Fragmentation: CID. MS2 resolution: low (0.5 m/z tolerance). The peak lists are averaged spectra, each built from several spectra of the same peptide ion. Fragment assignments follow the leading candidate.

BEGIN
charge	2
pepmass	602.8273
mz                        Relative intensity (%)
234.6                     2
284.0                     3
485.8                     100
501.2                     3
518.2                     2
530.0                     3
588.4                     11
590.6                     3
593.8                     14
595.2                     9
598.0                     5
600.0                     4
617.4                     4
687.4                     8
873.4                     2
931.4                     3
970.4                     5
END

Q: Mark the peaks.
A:
485.8	y8++
593.8	p-H2O++
588.4	y5
687.4	y6
970.4	y8
617.4	b5
931.4	b8
501.2	y4
518.2	b4
873.4	y7

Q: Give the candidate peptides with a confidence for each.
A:
- FSPWVSQVVR	99%

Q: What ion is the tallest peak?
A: m/z 485.8 is assigned as y8++, that is, the last 8 residues (PWVSQVVR), charge 2+.

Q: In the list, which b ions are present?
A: b4, b5 and b8.

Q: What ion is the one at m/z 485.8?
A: The peak at m/z 485.8 is y8++: the last 8 residues (PWVSQVVR), charge 2+.